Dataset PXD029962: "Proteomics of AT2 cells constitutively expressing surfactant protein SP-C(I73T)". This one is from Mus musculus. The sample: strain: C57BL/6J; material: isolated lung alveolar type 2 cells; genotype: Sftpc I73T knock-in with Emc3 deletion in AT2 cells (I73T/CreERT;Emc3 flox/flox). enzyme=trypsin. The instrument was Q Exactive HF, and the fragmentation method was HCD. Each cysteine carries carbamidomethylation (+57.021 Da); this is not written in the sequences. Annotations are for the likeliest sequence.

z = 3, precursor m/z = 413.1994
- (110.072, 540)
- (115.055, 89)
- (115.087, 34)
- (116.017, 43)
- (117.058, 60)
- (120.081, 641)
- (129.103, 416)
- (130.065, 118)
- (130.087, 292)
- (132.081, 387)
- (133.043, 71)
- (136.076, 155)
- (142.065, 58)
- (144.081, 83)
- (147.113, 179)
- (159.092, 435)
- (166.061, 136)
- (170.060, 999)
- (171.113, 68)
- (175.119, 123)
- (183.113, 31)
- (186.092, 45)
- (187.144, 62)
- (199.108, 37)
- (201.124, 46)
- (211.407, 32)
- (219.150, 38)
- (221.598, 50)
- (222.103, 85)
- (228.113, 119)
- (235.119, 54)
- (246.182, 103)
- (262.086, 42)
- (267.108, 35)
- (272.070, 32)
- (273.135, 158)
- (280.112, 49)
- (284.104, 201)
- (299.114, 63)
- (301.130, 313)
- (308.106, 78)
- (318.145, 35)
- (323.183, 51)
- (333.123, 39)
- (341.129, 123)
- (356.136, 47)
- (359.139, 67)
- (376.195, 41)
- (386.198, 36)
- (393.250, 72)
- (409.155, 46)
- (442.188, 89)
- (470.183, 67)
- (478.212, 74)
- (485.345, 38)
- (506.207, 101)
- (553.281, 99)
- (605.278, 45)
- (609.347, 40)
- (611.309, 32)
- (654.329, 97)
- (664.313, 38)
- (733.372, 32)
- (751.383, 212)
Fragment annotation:
mz,ion
120.081,imm F
110.072,imm H
159.092,imm W
129.103,y1-H2O
130.087,y1-NH3
751.383,y6
147.113,y1
136.076,imm Y
341.129,PTC-H2O internal
246.182,y2
506.207,PTCF internal
553.281,y4
654.329,y5
393.250,y3
133.043,imm C(cam)
359.139,PTC internal
409.155,TCF internal
605.278,PTCFV internal
376.195,y6^2
733.372,y6-H2O
Possible peptides:
1) WYHPTCFVK - 99%
Mods: only the fixed ones; Backbone bonds with an ion: 6 of 8; Source protein: Poly [ADP-ribose] polymerase 1 (Parp1, P11103); Species: Mus musculus; Precursor neutral mass: 1236.576 Da